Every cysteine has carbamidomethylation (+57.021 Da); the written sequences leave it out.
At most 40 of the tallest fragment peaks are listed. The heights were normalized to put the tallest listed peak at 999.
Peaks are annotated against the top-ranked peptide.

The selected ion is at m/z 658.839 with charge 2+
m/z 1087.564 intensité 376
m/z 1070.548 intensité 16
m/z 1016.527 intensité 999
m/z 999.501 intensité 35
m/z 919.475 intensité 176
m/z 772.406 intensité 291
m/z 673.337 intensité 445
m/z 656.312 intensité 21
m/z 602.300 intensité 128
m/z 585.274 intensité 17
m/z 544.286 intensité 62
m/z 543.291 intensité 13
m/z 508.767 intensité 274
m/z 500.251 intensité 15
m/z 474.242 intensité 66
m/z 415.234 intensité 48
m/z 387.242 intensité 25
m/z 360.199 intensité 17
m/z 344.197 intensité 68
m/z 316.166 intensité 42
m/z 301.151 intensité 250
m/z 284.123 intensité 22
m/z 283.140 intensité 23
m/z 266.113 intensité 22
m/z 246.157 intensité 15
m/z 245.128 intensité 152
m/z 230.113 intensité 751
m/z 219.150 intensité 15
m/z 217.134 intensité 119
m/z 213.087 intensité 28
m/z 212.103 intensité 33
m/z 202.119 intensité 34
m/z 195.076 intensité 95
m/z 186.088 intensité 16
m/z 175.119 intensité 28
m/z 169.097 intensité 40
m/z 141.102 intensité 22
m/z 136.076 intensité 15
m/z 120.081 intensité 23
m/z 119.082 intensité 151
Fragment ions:
y1 +R	175.119
y2 +A	246.157
y3 +N	360.199
y4 +N	474.242
y5 +Q	602.300
y6 +A	673.337
y7 +V	772.406
y8 +F	919.475
y9 +P	1016.527
y9++	508.767
y10 +A	1087.564
y10++	544.286
b2 +TQ	230.113
b3 +A	301.151
y5-NH3	585.274
y6-NH3	656.312
y9-NH3	999.501
y9-NH3++	500.251
y10-NH3	1070.548
b2-H2O	212.103
b2-NH3	213.087
b3-H2O	283.140
b3-NH3	284.123
a2	202.119
internal AP-CO	141.102
internal AP	169.097
internal NA	186.088
internal PF-CO	217.134
internal PF	245.128
internal APF	316.166
internal PFV	344.197
internal APFV	415.234
internal PFVAQ	543.291
immonium F	120.081
Call: TQAPFVAQNNAR
Conf.: 99%
Modified residues: none
Chemical formula: C56H89N19O18
Bonds covered: 10 of 11

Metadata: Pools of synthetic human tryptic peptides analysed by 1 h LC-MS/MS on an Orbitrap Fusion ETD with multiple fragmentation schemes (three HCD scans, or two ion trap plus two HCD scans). Conditions of this sample: run type: standard. Fragmentation used: HCD. No biological sample was used; the peptides were synthesised.